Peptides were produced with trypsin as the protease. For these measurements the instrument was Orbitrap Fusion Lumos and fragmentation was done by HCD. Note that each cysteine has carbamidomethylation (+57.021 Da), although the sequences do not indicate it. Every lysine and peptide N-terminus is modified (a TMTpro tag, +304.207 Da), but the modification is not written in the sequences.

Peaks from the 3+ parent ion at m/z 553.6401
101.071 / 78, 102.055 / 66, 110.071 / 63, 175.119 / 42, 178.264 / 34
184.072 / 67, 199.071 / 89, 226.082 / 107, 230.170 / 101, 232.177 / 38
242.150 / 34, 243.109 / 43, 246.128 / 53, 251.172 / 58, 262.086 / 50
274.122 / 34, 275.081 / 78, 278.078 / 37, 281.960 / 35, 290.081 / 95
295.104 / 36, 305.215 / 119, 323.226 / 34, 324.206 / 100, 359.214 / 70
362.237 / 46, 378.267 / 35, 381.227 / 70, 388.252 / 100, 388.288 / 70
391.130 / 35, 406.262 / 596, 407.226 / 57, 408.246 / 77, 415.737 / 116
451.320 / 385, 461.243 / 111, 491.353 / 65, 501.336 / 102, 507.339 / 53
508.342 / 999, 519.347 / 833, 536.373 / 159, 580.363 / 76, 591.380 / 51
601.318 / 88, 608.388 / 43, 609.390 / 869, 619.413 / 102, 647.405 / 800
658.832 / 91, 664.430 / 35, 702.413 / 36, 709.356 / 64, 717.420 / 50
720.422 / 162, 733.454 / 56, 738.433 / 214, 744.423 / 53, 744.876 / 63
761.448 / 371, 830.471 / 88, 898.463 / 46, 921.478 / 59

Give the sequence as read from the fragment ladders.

The precursor is at m/z 553.6401, its charge is 3+, and its neutral mass is 1657.898 Da.

y ladder (C-terminus first), start = water + proton (19.018):
y1 451.320: +432.302 = K(+304.21)
y2 508.342: +57.022 = G
y3 609.390: +101.048 = T
y4 738.433: +129.043 = E
y5 898.463: +160.030 = C(+57.02)
Final y -> MH+: 760.44 = unidentified residues

The b-ion series, read from the N-terminus, with a start of 1.007 (one proton):
b1 406.262: +405.255 = T with the terminal +304.21
b2 519.347: +113.085 = L/I
b3 647.405: +128.058 = Q
b4 761.448: +114.043 = N
b5 921.478: +160.030 = C(+57.02)

The spectrum is assigned to TLQNCETGK, calculated mass 1657.895 Da. Telling L from I takes more than these masses.

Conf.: confident, 99%
Assignments:
101.071 immonium Q
102.055 immonium E
242.150 int LQ
243.109 int QN
262.086 int CE-CO
275.081 int NC
290.081 int CE
305.215 cleaved tag
378.267 a1+
391.130 int CET
406.262 b1+
451.320 y1+
491.353 a2+
501.336 b2-H2O+
508.342 y2+
519.347 b2+
591.380 y3-H2O+
609.390 y3+
619.413 a3+
647.405 b3+
720.422 y4-H2O+
733.454 a4+
738.433 y4+
744.423 b4-NH3+
761.448 b4+
898.463 y5+
921.478 b5+